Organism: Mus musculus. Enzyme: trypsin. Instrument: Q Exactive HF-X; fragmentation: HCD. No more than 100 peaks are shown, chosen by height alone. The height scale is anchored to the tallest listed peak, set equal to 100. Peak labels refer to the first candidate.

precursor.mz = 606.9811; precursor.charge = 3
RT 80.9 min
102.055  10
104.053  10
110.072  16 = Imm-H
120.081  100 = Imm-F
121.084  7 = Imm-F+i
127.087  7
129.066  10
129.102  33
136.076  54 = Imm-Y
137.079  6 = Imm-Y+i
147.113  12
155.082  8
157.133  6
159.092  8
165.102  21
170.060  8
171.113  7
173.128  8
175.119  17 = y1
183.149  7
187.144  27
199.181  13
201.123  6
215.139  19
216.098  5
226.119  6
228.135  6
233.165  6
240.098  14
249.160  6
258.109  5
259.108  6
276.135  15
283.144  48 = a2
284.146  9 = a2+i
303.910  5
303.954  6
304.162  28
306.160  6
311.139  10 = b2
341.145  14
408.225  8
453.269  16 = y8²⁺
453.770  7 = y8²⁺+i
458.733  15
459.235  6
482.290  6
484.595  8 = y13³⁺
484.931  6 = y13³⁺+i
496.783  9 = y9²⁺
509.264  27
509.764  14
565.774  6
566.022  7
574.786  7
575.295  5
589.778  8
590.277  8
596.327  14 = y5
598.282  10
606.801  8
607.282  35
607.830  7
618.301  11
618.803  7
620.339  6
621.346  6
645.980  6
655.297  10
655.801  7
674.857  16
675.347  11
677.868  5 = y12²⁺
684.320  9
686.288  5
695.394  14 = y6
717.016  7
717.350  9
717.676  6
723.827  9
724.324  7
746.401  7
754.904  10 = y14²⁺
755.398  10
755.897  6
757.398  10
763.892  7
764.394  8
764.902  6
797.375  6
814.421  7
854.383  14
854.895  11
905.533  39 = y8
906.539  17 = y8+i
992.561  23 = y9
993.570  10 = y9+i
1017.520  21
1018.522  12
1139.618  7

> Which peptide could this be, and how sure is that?
FYGPTNFSPIVNHVAR (very strong)